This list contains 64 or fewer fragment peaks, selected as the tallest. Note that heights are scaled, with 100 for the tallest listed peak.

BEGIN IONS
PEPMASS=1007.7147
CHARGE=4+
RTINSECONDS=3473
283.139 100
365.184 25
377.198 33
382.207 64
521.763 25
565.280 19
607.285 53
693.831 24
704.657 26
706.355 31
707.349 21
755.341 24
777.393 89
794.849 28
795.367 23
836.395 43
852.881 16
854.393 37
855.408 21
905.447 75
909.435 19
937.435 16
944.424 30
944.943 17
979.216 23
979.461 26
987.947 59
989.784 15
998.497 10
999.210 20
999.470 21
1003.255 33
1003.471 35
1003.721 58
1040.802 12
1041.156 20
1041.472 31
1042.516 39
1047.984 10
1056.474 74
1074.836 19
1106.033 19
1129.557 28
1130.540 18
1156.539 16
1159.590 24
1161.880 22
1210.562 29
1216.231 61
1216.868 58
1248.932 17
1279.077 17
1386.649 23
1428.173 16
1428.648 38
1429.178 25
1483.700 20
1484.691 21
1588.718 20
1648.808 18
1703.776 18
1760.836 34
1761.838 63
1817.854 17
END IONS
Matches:
1. NPAVYNFTHQGAGLNMTVHSALDSDEQSHQAVTEAMR at M+1	80%
2. NPAVYN[+0.9840]FTHQGAGLNMTVHSALDSDEQSHQAVTEAMR	5%
Taxon: Homo sapiens
Precursor neutral mass: 4026.830 Da (M+1 peak)
Peak labels (first sequence): b3 at 283.139, b4-NH3 at 365.184, y3 at 377.198, b4 at 382.207, y9(2+) at 521.763, y10(2+) at 565.280, y5 at 607.285, y12(2+) at 693.831, y19(3+) at 704.657, y6 at 706.355, y7 at 777.393, y14(2+) at 794.849, y8 at 905.447, y17(2+) at 944.424, y18(2+) at 987.947, y29(3+) at 1040.802, b29(3+) at 1041.472, y9 at 1042.516, y19(2+) at 1056.474, b21(2+) at 1106.033, y10 at 1129.557, y21(2+) at 1156.539, y34(3+) at 1248.932, y23(2+) at 1279.077, y12 at 1386.649, y27(2+) at 1428.173, y28-NH3(2+) at 1483.700, b28-NH3(2+) at 1484.691, y14 at 1588.718

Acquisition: The sample under study is from Homo sapiens. Sample details: clinical group: rheumatoid arthritis; material: CD8+ T cells; treatment: tocilizumab; time: 4 months; method: LC-MS/MS Q Exactive. Enzymatic digestion was performed using trypsin. Fragmentation = HCD.